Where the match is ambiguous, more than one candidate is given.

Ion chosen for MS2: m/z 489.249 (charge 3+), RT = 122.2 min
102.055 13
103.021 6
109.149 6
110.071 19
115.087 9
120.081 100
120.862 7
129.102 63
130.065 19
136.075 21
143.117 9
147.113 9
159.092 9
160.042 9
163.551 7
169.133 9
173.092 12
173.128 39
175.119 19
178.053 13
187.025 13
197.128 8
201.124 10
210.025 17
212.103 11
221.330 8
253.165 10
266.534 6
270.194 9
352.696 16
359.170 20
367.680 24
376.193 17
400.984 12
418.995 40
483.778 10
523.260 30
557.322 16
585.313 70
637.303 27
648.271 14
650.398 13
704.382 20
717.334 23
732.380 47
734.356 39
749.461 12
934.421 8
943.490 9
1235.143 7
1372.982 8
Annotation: 175.119 is y(1) +R, 376.193 is y(3) +NS, 523.260 is y(4) +F, 637.303 is y(5) +N, 734.356 is y(6) +P, 367.680 is y(6) 2+, 270.194 is b(2) +LR, 585.313 is b(4) +WE, 732.380 is b(5) +F, 359.170 is y(3)-NH3, 717.334 is y(6)-NH3, 253.165 is b(2)-NH3, 557.322 is a(4), 704.382 is a(5), 212.103 is int(PN), 102.055 is immonium E, 120.081 is immonium F, 159.092 is immonium W
Matches:
- LRWEFPNFNSR - 99%
Molecular formula: C68H96N20O17
Monoisotopic mass: 1464.7262 Da
Explained intensity: 52%
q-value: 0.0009

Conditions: Species listed for the study: Homo sapiens and Mus musculus. Protein digestion was performed with trypsin. Note that the instrument was Q Exactive.